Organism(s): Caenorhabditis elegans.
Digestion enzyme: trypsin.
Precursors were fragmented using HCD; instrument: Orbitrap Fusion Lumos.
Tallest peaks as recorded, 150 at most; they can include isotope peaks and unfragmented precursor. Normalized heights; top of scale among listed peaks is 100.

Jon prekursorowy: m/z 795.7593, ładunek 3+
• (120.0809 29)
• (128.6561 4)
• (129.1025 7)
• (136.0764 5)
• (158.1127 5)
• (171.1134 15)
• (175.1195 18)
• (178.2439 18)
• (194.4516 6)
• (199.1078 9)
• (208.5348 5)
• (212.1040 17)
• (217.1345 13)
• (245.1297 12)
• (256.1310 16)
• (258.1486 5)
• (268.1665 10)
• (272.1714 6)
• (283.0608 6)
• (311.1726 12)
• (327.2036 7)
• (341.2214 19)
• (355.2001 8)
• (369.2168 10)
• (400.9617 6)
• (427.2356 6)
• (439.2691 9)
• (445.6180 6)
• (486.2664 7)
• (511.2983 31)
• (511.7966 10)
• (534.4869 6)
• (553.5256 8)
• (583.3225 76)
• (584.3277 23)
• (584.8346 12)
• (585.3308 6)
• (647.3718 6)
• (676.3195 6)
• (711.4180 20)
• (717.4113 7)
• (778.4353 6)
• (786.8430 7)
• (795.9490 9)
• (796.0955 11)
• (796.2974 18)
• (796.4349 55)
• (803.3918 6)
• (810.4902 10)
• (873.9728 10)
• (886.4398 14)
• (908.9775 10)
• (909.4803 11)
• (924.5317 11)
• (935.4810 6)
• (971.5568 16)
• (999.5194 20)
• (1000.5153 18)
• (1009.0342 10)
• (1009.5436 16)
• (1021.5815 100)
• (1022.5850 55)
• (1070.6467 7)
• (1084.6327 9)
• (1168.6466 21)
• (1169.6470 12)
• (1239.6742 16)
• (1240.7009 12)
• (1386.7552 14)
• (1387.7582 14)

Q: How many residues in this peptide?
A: 22 amino acid residues.

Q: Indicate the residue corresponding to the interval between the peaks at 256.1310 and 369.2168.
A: Spacing 113.0858 -> leucine or isoleucine (L/I), residue mass 113.0841.

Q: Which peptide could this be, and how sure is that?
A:
1. TPGLSLADMLFAFPNVKPPVDR, 0.99

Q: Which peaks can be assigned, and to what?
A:
| m/z | ion |
|---|---|
| 175.1195 | y1 |
| 486.2664 | y4 |
| 583.3225 | y5 |
| 711.4180 | y6 |
| 810.4902 | y7 |
| 924.5317 | y8 |
| 1021.5815 | y9 |
| 511.2983 | y9(2+) |
| 1168.6466 | y10 |
| 1239.6742 | y11 |
| 1386.7552 | y12 |
| 908.9775 | y16(2+) |
| 1009.0342 | y18(2+) |
| 199.1078 | b2 |
| 256.1310 | b3 |
| 369.2168 | b4 |
| 886.4398 | b9 |
| 999.5194 | b10 |
| 171.1134 | a2 |
| 341.2214 | a4 |
| 212.1040 | int(PN) |
| 217.1345 | int(FP-28) |
| 245.1297 | int(FP) |
| 268.1665 | int(PGL) |
| 311.1726 | int(PNV) |
| 355.2001 | int(PGLS) |
| 439.2691 | int(PNVK) |
| 120.0809 | F immonium |
| 511.7966 | y9(2+) iso1 |
| 584.3277 | y5 iso1 |
| 585.3308 | y5 iso2 |
| 909.4803 | y16(2+) iso1 |
| 1000.5153 | b10 iso1 |
| 1009.5436 | y18(2+) iso1 |
| 1022.5850 | y9 iso1 |
| 1169.6470 | y10 iso1 |
| 1387.7582 | y12 iso1 |

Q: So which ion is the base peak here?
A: The peak at m/z 1021.5815 comes from y9, that is, the last 9 residues (PNVKPPVDR), charge 1+.

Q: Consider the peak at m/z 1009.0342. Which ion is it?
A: Peak at m/z 1009.0342, assigned y18(2+): the last 18 residues (SLADMLFAFPNVKPPVDR), charge 2+.

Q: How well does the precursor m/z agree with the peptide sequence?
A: The calculated m/z comes out at 795.7594, for an error of -0.1 ppm.